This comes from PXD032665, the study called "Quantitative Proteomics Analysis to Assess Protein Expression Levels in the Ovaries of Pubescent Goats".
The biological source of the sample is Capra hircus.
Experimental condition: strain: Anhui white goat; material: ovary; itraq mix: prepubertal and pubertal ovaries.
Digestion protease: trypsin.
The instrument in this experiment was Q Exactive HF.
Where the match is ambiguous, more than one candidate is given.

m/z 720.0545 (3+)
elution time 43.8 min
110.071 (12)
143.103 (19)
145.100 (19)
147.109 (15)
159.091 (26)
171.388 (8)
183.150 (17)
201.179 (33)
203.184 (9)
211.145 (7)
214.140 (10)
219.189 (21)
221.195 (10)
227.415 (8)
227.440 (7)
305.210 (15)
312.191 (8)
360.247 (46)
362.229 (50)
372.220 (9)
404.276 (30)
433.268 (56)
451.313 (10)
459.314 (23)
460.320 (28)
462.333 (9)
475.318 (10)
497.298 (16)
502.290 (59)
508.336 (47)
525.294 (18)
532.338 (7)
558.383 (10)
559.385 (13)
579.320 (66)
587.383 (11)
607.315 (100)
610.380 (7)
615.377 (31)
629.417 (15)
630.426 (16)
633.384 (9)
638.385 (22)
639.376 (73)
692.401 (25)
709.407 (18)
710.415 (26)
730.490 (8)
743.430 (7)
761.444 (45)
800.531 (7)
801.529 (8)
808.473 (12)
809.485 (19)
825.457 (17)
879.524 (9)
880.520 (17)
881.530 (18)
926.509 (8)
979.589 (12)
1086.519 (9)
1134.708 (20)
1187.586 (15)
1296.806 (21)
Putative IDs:
1. (+304.21)-VAGTQPITC(+57.02)TWM(+57.02)K(+304.21) (0.90)
Modifications: an iTRAQ 8-plex tag on the N-terminus, carbamidomethylation on C9, carbamidomethylation on M12 and an iTRAQ 8-plex tag on K13 | Chemical formula: C81[13C]14H156N24[15N]2O26S2 | Precursor mass error: -5.5 ppm | Explained intensity: 24% | Bonds covered: 11 of 12 | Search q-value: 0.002 | From protein: Myosin light chain kinase, smooth muscle (MYLK, A0A452ET89) | Protein positions: 1242-1254 | Residues the ladder does not order: P6-I7
Peak labels: 451.313 -> y1 +K(+304.21), 639.376 -> y2 +M(+57.02), 825.457 -> y3 +W, 926.509 -> y4 +T, 1086.519 -> y5 +C(+57.02), 1187.586 -> y6 +T, 404.276 -> b1 +(+304.21)-V, 475.318 -> b2 +A, 532.338 -> b3 +G, 633.384 -> b4 +T, 761.444 -> b5 +Q, 615.377 -> b4-H2O, 743.430 -> b5-H2O, 312.191 -> internal-PIT, 159.091 -> imm(W), 305.210 -> cleaved tag